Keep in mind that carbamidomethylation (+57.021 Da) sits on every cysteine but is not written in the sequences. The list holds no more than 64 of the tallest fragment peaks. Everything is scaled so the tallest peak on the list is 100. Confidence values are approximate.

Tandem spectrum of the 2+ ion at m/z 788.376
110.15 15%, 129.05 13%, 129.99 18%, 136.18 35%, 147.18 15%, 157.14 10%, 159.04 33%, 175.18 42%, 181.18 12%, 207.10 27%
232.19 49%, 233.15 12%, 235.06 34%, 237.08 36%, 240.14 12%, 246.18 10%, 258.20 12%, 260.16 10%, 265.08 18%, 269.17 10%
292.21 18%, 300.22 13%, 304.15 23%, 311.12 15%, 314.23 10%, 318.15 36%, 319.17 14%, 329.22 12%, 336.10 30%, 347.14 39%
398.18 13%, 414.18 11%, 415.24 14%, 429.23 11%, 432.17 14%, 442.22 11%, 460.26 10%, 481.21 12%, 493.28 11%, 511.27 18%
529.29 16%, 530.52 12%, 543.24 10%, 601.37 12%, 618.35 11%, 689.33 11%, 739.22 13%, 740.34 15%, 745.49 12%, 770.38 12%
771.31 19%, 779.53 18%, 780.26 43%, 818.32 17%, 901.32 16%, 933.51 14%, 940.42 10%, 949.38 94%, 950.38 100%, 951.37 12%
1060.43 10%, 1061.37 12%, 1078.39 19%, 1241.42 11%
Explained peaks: 175.18 is y1, 232.19 is y2, 347.14 is y3, 739.22 is y6, 949.38 is y8, 235.06 is b2, 336.10 is b3, 157.14 is y1-18, 1060.43 is y9-17, 318.15 is b3-18, 481.21 is b4-18, 207.10 is a2, 779.53 is precursor-18^2+, 780.26 is precursor-17^2+, 136.18 is immonium Y
Peptide call: AYTYQPIYQTDGR, 99%
Modified residues: none | Formula: C71H102N18O23 | Theoretical neutral mass: 1574.7365 Da | Cleavages seen: 7 of 12 | Measured neutral mass: 1574.737 Da | Order not shown by the fragments: A1-Y2, Y4-Q5, P6-I7, Y8-T10

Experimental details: Organism of origin: Salmonella phage SPN3US. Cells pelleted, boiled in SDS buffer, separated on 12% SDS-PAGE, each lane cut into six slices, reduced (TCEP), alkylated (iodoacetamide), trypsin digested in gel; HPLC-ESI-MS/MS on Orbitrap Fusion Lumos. Sample details: material: cells; medium: M9CA medium with glucose. Digestion: trypsin. Mass spectrometer: Orbitrap Fusion Lumos. The fragment scans are low resolution (about ±0.5 m/z).